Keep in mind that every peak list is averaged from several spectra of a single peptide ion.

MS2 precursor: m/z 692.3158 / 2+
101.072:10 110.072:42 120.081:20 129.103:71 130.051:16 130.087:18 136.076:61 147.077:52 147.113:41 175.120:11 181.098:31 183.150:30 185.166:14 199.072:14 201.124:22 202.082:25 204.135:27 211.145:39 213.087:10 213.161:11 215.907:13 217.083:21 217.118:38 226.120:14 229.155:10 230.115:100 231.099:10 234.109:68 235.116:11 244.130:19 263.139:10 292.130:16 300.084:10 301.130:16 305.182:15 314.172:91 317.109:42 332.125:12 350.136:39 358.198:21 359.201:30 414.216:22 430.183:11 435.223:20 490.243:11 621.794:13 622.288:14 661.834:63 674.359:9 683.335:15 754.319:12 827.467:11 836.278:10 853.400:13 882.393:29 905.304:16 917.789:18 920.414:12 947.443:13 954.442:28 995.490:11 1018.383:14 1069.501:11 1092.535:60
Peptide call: SNDLTVNC(+119.00)LTGK
ID confidence: confident
Could also be: none in contention
Chemical formula: C54H94N16O22S2 | Calculated mass: 1382.6170 Da | Cleavages seen: 8 of 11 | From protein: Large ribosomal subunit assembly factor BipA (bipA, P0DTT0) | Residues: 530-541 | Order not shown by the fragments: S1-N2, N7-L9
Assignments:
y1: 147.113
y2: 204.135
y3: 305.182
y6: 754.319
y7: 853.400
y8: 954.442
b2: 202.082
b3: 317.109
y1-H2O: 129.103
y1-NH3: 130.087
b3-NH3: 300.084

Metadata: Origin (species): Escherichia coli. These are HCD spectra.